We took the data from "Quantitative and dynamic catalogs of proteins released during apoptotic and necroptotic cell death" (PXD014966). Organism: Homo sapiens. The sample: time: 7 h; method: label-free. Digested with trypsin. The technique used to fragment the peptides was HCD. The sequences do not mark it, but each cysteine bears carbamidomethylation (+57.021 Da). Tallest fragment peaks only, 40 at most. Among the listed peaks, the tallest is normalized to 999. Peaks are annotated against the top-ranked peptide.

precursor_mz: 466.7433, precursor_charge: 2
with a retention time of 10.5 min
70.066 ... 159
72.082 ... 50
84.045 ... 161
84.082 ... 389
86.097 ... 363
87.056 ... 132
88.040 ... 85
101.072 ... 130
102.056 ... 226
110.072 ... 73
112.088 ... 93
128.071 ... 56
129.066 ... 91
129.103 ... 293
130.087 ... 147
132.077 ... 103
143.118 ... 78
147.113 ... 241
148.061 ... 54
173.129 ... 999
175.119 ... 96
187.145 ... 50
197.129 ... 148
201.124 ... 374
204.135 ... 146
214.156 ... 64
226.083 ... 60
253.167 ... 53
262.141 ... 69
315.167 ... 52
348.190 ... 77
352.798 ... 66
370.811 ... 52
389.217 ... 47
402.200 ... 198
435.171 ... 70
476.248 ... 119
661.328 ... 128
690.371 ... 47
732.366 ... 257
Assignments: [(173.13, "a2"), (84.08, "imm(K-NH3)"), (201.12, "b2"), (86.10, "imm(L/I)"), (129.10, "y1-H2O"), (732.37, "y8"), (147.11, "y1"), (84.05, "imm(Q-NH3)"), (130.09, "y1-NH3"), (204.14, "y2"), (101.07, "imm(Q)"), (661.33, "y7"), (476.25, "y5"), (129.07, "int. AG"), (315.17, "y3-NH3"), (389.22, "y4")]
Putative peptide: SLAGQSGQGK
Estimated probability: 0.90
Next best: none found
Precursor neutral mass: 931.472 Da
Order not shown by the fragments: S1-L2, G4-Q5, G7-Q8